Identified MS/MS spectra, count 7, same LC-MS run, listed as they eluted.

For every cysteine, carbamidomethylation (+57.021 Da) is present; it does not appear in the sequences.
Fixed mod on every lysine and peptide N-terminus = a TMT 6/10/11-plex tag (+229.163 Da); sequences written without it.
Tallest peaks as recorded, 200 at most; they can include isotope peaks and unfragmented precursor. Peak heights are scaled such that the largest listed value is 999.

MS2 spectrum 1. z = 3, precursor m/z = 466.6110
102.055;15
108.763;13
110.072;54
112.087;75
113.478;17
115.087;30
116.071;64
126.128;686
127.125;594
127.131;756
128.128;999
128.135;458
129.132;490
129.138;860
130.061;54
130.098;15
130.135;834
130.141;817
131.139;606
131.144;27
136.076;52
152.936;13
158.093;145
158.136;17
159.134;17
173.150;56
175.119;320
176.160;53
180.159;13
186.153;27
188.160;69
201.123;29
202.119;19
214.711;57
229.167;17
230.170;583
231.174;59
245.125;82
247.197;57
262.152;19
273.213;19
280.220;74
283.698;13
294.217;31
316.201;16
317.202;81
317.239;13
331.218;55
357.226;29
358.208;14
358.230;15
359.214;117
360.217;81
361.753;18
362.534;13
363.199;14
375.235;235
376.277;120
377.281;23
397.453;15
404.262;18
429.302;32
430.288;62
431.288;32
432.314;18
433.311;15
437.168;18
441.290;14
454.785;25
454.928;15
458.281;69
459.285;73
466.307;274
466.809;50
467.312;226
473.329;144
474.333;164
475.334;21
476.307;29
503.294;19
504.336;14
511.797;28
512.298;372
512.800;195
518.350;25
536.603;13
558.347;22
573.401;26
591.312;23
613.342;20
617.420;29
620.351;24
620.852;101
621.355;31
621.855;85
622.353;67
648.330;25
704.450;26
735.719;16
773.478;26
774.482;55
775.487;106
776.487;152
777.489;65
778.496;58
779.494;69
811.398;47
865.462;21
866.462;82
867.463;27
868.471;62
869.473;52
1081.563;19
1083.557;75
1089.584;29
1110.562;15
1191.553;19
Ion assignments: 112.087 imm(R-17); 126.128 reporter; 127.125 reporter; 127.131 reporter; 128.128 reporter; 128.135 reporter; 129.132 reporter; 129.138 reporter; 130.135 reporter; 130.141 reporter; 131.139 reporter; 131.144 reporter; 136.076 imm(Y); 158.093 y_1-17; 175.119 y_1; 230.170 intact tag; 231.174 intact tag isotope; 245.125 y_2-17; 262.152 y_2; 294.217 b_1^2+; 357.226 y_3-18; 358.208 y_3-17; 358.230 y_3-18 isotope; 375.235 y_3; 404.262 b_3^2+; 437.168 YGTD internal; 454.785 b_4^2+; 503.294 b_5-18^2+; 512.298 b_5^2+; 512.800 b_5^2+ isotope; 591.312 y_5; 648.330 y_6; 811.398 y_7
Peptide candidates:
1. KYGTDLSR [0.99]
Protein: Sodium/potassium-transporting ATPase subunit alpha-1 (Atp1a1, Q8VDN2); Measured neutral mass: 1396.811 Da; Residues whose order the peaks leave open: none

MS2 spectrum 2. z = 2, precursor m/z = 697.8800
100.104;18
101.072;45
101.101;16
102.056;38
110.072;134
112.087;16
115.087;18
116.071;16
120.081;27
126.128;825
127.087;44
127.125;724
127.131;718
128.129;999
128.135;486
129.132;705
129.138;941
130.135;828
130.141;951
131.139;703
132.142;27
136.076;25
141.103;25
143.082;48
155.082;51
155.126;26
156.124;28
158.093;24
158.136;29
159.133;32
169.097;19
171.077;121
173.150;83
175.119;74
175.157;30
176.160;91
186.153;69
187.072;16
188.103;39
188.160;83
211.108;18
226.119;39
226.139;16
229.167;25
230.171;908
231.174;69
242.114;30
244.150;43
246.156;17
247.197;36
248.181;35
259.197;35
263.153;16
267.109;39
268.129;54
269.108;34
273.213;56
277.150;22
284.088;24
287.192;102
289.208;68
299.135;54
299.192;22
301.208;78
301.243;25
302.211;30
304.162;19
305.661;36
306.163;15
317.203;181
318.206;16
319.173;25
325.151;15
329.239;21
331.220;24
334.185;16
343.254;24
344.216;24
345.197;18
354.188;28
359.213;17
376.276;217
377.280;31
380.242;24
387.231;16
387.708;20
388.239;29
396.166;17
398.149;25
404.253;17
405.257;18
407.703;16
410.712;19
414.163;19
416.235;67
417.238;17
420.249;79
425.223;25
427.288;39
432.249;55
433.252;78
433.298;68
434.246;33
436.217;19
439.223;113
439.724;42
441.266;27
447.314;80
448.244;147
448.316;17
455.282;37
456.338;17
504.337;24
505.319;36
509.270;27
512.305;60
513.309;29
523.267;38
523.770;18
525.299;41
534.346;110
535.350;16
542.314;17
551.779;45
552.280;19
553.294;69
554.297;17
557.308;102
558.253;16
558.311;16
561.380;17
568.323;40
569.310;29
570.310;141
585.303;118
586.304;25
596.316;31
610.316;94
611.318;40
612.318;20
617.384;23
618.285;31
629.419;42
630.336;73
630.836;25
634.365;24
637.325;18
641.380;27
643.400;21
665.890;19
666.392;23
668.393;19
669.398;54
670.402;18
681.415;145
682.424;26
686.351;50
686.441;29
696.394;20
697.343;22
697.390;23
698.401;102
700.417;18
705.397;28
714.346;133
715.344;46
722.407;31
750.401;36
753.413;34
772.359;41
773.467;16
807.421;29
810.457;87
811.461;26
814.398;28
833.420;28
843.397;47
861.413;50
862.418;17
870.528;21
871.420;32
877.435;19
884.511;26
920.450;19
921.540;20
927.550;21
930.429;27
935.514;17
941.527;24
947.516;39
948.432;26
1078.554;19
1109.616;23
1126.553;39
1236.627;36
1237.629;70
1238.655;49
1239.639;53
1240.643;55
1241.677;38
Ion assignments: 102.056 imm(E); 110.072 imm(H); 120.081 imm(F); 126.128 reporter; 127.125 reporter; 127.131 reporter; 128.129 reporter; 128.135 reporter; 129.132 reporter; 129.138 reporter; 130.135 reporter; 130.141 reporter; 131.139 reporter; 132.142 reporter isotope; 230.171 intact tag; 231.174 intact tag isotope; 289.208 a_1; 317.203 b_1; 318.206 b_1 isotope; 376.276 y_1; 377.280 y_1 isotope; 398.149 MHE internal; 420.249 a_2; 447.314 y_2; 448.244 b_2; 448.316 y_2 isotope; 534.346 y_3; 535.350 y_3 isotope; 557.308 a_3; 558.311 a_3 isotope; 585.303 b_3; 586.304 b_3 isotope; 681.415 y_4; 682.424 y_4 isotope; 686.351 a_4; 714.346 b_4; 715.344 b_4 isotope; 810.457 y_5; 811.461 y_5 isotope; 833.420 a_5; 843.397 b_5-18; 861.413 b_5; 862.418 b_5 isotope; 930.429 b_6-18; 947.516 y_6; 1078.554 y_7
Peptide candidates:
1. SMHEFSAK [0.99]
Measured neutral mass: 1393.745 Da; Residues whose order the peaks leave open: none

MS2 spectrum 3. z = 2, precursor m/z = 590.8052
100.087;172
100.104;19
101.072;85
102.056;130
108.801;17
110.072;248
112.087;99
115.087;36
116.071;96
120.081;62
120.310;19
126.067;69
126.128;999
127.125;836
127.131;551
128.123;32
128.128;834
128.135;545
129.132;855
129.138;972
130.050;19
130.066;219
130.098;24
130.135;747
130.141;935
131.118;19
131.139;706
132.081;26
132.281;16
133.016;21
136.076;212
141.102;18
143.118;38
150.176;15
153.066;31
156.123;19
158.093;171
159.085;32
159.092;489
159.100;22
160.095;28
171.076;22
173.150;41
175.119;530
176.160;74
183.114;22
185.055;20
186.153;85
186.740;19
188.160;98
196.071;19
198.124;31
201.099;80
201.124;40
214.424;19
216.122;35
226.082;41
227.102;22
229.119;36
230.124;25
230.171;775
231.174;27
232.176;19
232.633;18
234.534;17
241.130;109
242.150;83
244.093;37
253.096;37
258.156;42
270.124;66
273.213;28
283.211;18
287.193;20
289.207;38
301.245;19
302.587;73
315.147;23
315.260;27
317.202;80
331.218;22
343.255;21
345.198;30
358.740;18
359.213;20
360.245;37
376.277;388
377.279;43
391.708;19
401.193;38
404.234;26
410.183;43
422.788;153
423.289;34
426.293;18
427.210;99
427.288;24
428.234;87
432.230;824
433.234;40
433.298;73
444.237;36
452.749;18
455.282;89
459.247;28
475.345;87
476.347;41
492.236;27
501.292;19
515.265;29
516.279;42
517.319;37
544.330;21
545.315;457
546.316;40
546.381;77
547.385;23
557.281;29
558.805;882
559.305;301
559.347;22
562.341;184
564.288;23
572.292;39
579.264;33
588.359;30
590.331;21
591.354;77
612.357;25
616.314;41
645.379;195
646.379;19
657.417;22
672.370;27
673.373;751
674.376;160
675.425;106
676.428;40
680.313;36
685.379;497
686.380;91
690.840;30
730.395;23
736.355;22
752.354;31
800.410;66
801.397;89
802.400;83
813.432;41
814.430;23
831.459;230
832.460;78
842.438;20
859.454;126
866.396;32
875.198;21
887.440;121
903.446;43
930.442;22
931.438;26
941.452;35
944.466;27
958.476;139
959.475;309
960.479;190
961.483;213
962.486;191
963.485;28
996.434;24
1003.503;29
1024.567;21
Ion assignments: 101.072 imm(Q); 112.087 imm(R-17); 126.128 reporter; 127.125 reporter; 127.131 reporter; 128.123 reporter; 128.128 reporter; 128.135 reporter; 129.132 reporter; 129.138 reporter; 130.135 reporter; 130.141 reporter; 131.139 reporter; 158.093 y_1-17; 159.092 imm(W); 160.095 imm(W) isotope; 175.119 y_1; 230.171 intact tag; 231.174 intact tag isotope; 258.156 y_2-64; 289.207 a_1; 317.202 b_1; 404.234 a_2; 428.234 LQW internal; 432.230 b_2; 433.234 b_2 isotope; 444.237 y_3-64; 517.319 a_3; 545.315 b_3; 546.316 b_3 isotope; 558.805 parent-64^2+; 559.305 parent-64^2+ isotope; 572.292 y_4-64; 645.379 a_4; 646.379 a_4 isotope; 673.373 b_4; 674.376 b_4 isotope; 685.379 y_5-64; 686.380 y_5-64 isotope; 800.410 y_6-64; 831.459 a_5; 832.460 a_5 isotope; 859.454 b_5
Peptide candidates:
1. SDLQWM[+15.9949]R [0.98]
Protein: Nebulin (Neb, A0A571BF58); Measured neutral mass: 1179.596 Da; Residues whose order the peaks leave open: none

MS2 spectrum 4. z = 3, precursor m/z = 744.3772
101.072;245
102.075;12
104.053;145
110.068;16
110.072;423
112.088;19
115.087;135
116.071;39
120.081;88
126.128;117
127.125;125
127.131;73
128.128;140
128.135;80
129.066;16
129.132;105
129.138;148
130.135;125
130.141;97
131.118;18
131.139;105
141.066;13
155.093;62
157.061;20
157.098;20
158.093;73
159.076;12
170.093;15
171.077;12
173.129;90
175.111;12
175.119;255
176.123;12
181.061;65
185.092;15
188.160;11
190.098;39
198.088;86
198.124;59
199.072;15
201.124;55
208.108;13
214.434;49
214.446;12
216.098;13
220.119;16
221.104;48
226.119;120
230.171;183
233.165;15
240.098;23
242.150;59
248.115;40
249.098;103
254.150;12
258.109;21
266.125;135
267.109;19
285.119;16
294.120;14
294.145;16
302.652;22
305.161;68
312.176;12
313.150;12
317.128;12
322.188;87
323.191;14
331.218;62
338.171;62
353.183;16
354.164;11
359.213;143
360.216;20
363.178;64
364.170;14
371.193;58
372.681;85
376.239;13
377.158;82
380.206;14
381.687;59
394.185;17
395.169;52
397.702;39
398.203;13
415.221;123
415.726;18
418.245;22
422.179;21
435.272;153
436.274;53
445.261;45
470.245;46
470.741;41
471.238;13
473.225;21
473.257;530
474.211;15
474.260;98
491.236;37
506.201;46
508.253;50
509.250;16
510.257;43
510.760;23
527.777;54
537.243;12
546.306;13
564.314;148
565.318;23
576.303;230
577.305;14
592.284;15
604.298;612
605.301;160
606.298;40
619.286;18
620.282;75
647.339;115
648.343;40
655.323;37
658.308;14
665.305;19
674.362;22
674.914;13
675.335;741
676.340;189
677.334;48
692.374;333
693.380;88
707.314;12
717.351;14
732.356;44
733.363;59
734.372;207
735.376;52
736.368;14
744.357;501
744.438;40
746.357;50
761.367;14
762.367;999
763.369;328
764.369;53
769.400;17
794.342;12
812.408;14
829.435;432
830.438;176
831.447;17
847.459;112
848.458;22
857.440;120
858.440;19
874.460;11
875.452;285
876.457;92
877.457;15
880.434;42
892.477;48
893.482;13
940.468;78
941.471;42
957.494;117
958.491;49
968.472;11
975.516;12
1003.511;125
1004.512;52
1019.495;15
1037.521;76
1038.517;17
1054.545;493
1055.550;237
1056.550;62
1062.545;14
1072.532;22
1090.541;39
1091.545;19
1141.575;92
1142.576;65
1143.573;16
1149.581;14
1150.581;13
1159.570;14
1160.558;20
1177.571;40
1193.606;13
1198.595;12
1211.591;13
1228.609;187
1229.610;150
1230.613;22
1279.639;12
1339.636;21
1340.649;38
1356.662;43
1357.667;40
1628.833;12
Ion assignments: 101.072 imm(Q); 102.075 imm(Q) isotope; 104.053 imm(M); 110.072 imm(H); 112.088 imm(R-17); 120.081 imm(F); 126.128 reporter; 127.125 reporter; 127.131 reporter; 128.128 reporter; 128.135 reporter; 129.132 reporter; 129.138 reporter; 130.135 reporter; 130.141 reporter; 131.139 reporter; 141.066 AS-18 internal; 157.098 SP-28 internal; 158.093 y_1-17; 159.076 AS internal; 173.129 SL-28 internal; 175.119 y_1; 176.123 y_1 isotope; 185.092 SP internal; 198.088 QS-18 internal; 198.124 PQ-28 internal; 201.124 SL internal; 216.098 QS internal; 226.119 PQ internal; 230.171 intact tag; 240.098 QE-18 internal; 242.150 LQ internal; 258.109 QE internal; 266.125 QH internal; 305.161 y_2-17; 313.150 SPQ internal; 317.128 NMA internal; 322.188 y_2; 323.191 y_2 isotope; 331.218 a_1; 353.183 QEL-18 internal; 359.213 b_1; 360.216 b_1 isotope; 363.178 PQH internal; 371.193 QEL internal; 377.158 HQE-18 internal; 394.185 QHQ internal; 395.169 HQE internal; 415.221 y_6^2+; 415.726 y_6^2+ isotope; 418.245 y_3-17; 435.272 y_3; 436.274 y_3 isotope; 445.261 a_2; 470.245 y_7-18^2+; 470.741 y_7-17^2+; 471.238 y_7-17^2+ isotope; 473.257 b_2; 474.260 b_2 isotope; 491.236 PQHQ internal; 508.253 HQEL internal; 527.777 y_8^2+; 546.306 y_4-18; 564.314 y_4; 565.318 y_4 isotope; 576.303 a_3; 577.305 a_3 isotope; 604.298 b_3; 605.301 b_3 isotope; 620.282 PQHQE internal; 647.339 a_4; 648.343 a_4 isotope; 658.308 b_4-17; 674.362 y_5-18; 675.335 b_4; 676.340 b_4 isotope; 692.374 y_5; 693.380 y_5 isotope; 733.363 PQHQEL internal; 734.372 a_5; 735.376 a_5 isotope; 761.367 b_12-18^2+; 762.367 b_5; 763.369 b_5 isotope; 764.369 b_5 2nd isotope; 812.408 y_6-17; 829.435 y_6; 830.438 y_6 isotope; 831.447 y_6 2nd isotope; 847.459 a_6; 848.458 a_6 isotope; 857.440 b_6-18; 858.440 b_6-18 isotope; 875.452 b_6; 876.457 b_6 isotope; 877.457 b_6 2nd isotope; 940.468 y_7-17; 941.471 y_7-17 isotope; 957.494 y_7; 958.491 y_7 isotope; 975.516 a_7; 1003.511 b_7; 1004.512 b_7 isotope; 1037.521 y_8-17; 1038.517 y_8-17 isotope; 1054.545 y_8; 1055.550 y_8 isotope; 1056.550 y_8 2nd isotope; 1062.545 a_8; 1072.532 b_8-18; 1090.541 b_8; 1091.545 b_8 isotope; 1141.575 y_9; 1142.576 y_9 isotope; 1143.573 y_9 2nd isotope; 1149.581 a_9; 1150.581 a_9 isotope; 1159.570 b_9-18; 1160.558 b_9-17; 1177.571 b_9; 1211.591 y_10-17; 1228.609 y_10; 1229.610 y_10 isotope; 1230.613 y_10 2nd isotope; 1339.636 y_11-17; 1356.662 y_11; 1357.667 y_11 isotope
Peptide candidates:
1. ENMASLQSSPQHQELFR [0.99]
Protein: Very long-chain specific acyl-CoA dehydrogenase, mitochondrial (Acadvl, P50544); Measured neutral mass: 2230.110 Da; Residues whose order the peaks leave open: none

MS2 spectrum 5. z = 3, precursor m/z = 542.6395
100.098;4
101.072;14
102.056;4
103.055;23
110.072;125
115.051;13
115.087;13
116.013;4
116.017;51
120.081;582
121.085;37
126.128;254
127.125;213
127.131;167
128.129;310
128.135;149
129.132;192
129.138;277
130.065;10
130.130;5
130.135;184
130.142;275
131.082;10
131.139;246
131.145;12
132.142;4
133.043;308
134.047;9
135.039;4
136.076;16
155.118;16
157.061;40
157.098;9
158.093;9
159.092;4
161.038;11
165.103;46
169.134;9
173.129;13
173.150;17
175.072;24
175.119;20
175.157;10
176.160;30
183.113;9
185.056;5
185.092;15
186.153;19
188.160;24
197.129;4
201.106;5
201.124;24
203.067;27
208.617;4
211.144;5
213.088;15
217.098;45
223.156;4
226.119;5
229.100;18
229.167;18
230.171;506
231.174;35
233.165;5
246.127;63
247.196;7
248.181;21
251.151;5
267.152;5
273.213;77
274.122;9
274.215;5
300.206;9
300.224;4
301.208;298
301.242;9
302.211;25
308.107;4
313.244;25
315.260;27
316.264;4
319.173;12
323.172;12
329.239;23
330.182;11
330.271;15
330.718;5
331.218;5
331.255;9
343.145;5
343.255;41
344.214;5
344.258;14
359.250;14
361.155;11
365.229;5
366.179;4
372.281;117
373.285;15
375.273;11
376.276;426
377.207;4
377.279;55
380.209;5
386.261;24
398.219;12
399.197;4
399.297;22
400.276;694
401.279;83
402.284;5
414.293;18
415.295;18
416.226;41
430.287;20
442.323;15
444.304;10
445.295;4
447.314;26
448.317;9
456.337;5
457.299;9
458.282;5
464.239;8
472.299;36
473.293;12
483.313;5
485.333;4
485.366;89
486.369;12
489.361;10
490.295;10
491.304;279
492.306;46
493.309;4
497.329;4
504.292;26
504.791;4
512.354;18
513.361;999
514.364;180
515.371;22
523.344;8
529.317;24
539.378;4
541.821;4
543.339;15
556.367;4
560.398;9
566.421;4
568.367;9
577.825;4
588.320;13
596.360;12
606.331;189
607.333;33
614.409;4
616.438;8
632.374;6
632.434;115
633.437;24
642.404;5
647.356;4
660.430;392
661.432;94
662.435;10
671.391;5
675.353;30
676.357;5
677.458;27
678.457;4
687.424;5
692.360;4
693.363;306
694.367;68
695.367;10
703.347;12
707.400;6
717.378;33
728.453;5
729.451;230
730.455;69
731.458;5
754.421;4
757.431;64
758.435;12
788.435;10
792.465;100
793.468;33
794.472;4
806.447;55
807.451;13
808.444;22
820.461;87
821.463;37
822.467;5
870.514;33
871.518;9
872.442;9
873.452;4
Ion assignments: 120.081 imm(F); 121.085 imm(F) isotope; 126.128 reporter; 127.125 reporter; 127.131 reporter; 128.129 reporter; 128.135 reporter; 129.132 reporter; 129.138 reporter; 130.130 reporter; 130.135 reporter; 130.142 reporter; 131.139 reporter; 131.145 reporter; 132.142 reporter isotope; 133.043 imm(C(cam)); 134.047 imm(C(cam)) isotope; 173.129 LS-28 internal; 175.072 SD-28 internal; 183.113 LS-18 internal; 185.056 SD-18 internal; 201.124 LS internal; 203.067 SD internal; 230.171 intact tag; 231.174 intact tag isotope; 246.127 CL-28 internal; 273.213 a_1; 274.122 CL internal; 274.215 a_1 isotope; 301.208 b_1; 302.211 b_1 isotope; 308.107 FC internal; 343.145 CLS-18 internal; 359.250 y_1-17; 361.155 CLS internal; 372.281 a_2; 373.285 a_2 isotope; 376.276 y_1; 377.279 y_1 isotope; 400.276 b_2; 401.279 b_2 isotope; 402.284 b_2 2nd isotope; 473.293 y_2-18; 485.366 a_3; 486.369 a_3 isotope; 491.304 y_2; 492.306 y_2 isotope; 493.309 y_2 2nd isotope; 513.361 b_3; 514.364 b_3 isotope; 515.371 b_3 2nd isotope; 588.320 y_3-18; 606.331 y_3; 607.333 y_3 isotope; 632.434 a_4; 633.437 a_4 isotope; 660.430 b_4; 661.432 b_4 isotope; 662.435 b_4 2nd isotope; 675.353 y_4-18; 676.357 y_4-18 isotope; 693.363 y_4; 694.367 y_4 isotope; 695.367 y_4 2nd isotope; 788.435 y_5-18; 792.465 a_5; 793.468 a_5 isotope; 794.472 a_5 2nd isotope; 806.447 y_5; 807.451 y_5 isotope; 820.461 b_5; 821.463 b_5 isotope; 822.467 b_5 2nd isotope
Peptide candidates:
1. AVLFCLSDDK [0.99]
Protein: Cofilin-2 (Cfl2, P45591); Measured neutral mass: 1624.897 Da; Residues whose order the peaks leave open: none

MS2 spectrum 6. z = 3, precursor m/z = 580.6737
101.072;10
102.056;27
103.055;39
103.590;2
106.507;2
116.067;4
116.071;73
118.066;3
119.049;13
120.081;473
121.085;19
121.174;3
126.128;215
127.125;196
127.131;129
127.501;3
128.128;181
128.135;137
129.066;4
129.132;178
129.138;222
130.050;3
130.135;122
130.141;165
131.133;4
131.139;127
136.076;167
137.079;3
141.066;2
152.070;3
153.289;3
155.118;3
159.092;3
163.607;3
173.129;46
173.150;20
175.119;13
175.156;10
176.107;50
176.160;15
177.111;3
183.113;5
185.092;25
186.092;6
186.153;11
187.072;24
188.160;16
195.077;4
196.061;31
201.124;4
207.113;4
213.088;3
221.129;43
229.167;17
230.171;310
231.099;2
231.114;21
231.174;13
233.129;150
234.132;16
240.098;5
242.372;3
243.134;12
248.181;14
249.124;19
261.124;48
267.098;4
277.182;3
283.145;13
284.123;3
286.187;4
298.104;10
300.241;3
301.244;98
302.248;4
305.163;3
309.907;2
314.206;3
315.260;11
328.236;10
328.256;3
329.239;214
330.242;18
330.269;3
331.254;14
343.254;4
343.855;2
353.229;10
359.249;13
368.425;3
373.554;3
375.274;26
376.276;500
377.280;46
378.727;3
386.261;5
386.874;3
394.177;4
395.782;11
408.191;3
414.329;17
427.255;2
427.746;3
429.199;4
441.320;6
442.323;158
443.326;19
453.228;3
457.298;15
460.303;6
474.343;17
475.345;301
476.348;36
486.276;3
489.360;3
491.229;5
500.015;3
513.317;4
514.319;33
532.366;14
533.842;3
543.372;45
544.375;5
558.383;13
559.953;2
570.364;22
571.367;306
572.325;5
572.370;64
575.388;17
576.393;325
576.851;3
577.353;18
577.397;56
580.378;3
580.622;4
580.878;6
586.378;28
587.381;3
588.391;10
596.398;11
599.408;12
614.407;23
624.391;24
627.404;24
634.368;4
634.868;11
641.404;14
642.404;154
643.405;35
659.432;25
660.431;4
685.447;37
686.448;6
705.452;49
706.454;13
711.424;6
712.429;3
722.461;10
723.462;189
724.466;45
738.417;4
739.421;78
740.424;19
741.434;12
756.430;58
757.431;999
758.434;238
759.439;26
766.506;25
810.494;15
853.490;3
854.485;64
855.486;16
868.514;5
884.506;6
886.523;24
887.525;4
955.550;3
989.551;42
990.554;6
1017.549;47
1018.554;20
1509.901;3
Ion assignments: 102.056 imm(E); 120.081 imm(F); 121.085 imm(F) isotope; 126.128 reporter; 127.125 reporter; 127.131 reporter; 128.128 reporter; 128.135 reporter; 129.132 reporter; 129.138 reporter; 130.135 reporter; 130.141 reporter; 131.133 reporter; 131.139 reporter; 136.076 imm(Y); 137.079 imm(Y) isotope; 173.129 TV-28 internal; 183.113 TV-18 internal; 185.092 DP-28 internal; 187.072 AD internal; 201.124 TV internal; 213.088 DP internal; 221.129 FT-28 internal; 230.171 intact tag; 231.114 FT-18 internal; 231.174 intact tag isotope; 233.129 PY-28 internal; 234.132 PY-28 internal isotope; 243.134 LE internal; 249.124 FT internal; 261.124 PY internal; 284.123 ADP internal; 301.244 a_1; 302.248 a_1 isotope; 329.239 b_1; 330.242 b_1 isotope; 353.229 y_4-18^2+; 359.249 y_1-17; 376.276 y_1; 377.280 y_1 isotope; 408.191 PYF internal; 414.329 a_2; 429.199 LEAD internal; 442.323 b_2; 443.326 b_2 isotope; 475.345 y_2; 476.348 y_2 isotope; 543.372 a_3; 544.375 a_3 isotope; 558.383 y_3-18; 571.367 b_3; 572.370 b_3 isotope; 576.393 y_3; 577.397 y_3 isotope; 614.407 a_4; 624.391 b_4-18; 642.404 b_4; 643.405 b_4 isotope; 705.452 y_4-18; 706.454 y_4-18 isotope; 723.462 y_4; 724.466 y_4 isotope; 739.421 b_5-18; 740.424 b_5-18 isotope; 741.434 b_5-18 2nd isotope; 757.431 b_5; 758.434 b_5 isotope; 759.439 b_5 2nd isotope; 854.485 b_6; 855.486 b_6 isotope; 868.514 y_5-18; 886.523 y_5; 887.525 y_5 isotope; 989.551 a_7; 990.554 a_7 isotope; 1017.549 b_7; 1018.554 b_7 isotope
Peptide candidates:
1. VLEADPYFTVK [0.99]
Protein: Titin (Ttn, A2ASS6); Measured neutral mass: 1738.999 Da; Residues whose order the peaks leave open: none

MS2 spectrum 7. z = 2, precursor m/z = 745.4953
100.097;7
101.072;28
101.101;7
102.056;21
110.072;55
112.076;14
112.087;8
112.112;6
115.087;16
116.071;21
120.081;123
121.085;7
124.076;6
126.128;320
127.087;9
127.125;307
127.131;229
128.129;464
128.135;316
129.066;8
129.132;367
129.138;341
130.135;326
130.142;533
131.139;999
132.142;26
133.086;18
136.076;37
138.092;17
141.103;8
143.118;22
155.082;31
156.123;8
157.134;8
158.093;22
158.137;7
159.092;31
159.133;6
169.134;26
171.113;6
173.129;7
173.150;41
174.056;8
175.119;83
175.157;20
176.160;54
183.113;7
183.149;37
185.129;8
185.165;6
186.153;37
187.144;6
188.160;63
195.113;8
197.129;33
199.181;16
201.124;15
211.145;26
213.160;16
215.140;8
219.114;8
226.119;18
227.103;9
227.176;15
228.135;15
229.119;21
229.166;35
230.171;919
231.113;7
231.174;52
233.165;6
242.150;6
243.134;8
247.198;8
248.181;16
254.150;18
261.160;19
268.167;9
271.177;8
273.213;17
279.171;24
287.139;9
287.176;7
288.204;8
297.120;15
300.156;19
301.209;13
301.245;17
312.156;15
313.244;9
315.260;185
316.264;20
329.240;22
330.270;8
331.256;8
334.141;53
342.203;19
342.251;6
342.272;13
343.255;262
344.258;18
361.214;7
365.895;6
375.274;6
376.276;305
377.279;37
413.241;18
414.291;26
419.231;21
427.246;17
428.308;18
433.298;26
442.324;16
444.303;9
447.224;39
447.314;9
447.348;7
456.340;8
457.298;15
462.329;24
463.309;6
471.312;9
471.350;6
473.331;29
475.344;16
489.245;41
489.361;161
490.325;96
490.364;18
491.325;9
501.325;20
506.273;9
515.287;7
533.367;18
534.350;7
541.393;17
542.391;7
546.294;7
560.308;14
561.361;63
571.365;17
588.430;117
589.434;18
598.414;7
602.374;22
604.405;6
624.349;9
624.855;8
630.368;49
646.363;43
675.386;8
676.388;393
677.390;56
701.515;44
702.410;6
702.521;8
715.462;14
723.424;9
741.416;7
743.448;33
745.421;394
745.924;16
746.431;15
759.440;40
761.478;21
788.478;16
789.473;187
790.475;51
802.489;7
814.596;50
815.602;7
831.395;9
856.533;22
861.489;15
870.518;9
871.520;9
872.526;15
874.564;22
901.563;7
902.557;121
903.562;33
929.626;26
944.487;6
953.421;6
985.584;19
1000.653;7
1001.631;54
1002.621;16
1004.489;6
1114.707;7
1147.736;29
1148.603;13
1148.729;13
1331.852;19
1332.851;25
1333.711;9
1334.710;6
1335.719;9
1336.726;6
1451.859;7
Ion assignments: 120.081 imm(F); 121.085 imm(F) isotope; 126.128 reporter; 127.125 reporter; 127.131 reporter; 128.129 reporter; 128.135 reporter; 129.132 reporter; 129.138 reporter; 130.135 reporter; 130.142 reporter; 131.139 reporter; 132.142 reporter isotope; 185.165 IV-28 internal; 199.181 LI-28 internal; 201.124 DL-28 internal; 213.160 IV internal; 219.114 FA internal; 227.176 LI internal; 229.119 DL internal; 230.171 intact tag; 231.174 intact tag isotope; 300.156 ADL internal; 315.260 a_1; 316.264 a_1 isotope; 334.141 FAD internal; 342.203 DLI internal; 343.255 b_1; 344.258 b_1 isotope; 376.276 y_1; 377.279 y_1 isotope; 413.241 ADLI internal; 447.224 FADL internal; 462.329 a_2; 471.350 y_2-18; 489.361 y_2; 490.325 b_2; 490.364 y_2 isotope; 491.325 b_2 isotope; 533.367 a_3; 561.361 b_3; 588.430 y_3; 589.434 y_3 isotope; 676.388 b_4; 677.390 b_4 isotope; 701.515 y_4; 702.521 y_4 isotope; 761.478 a_5; 789.473 b_5; 790.475 b_5 isotope; 814.596 y_5; 815.602 y_5 isotope; 874.564 a_6; 902.557 b_6; 903.562 b_6 isotope; 929.626 y_6; 1001.631 b_7; 1114.707 b_8; 1147.736 y_8
Peptide candidates:
1. IFADLIVLK [0.99]
Protein: Alpha-1-acid glycoprotein 2 (Orm2, P07361); Measured neutral mass: 1488.976 Da; Residues whose order the peaks leave open: none
Probably co-isolated: TLASLSPETSLFIIASK (3+, m/z 746.12): 444.303 b_2; 463.309 y_2; 534.350 y_3; 602.374 b_4; 715.462 b_5; 802.489 b_6

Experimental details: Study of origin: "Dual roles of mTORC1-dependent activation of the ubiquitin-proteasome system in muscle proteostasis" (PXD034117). Sampled organism(s): Mus musculus. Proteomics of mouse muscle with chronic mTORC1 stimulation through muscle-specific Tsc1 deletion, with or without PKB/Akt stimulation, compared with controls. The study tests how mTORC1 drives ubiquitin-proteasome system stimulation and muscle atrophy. Sample conditions: material: skeletal muscle. The protease used was trypsin. Spectrometer: Q Exactive HF.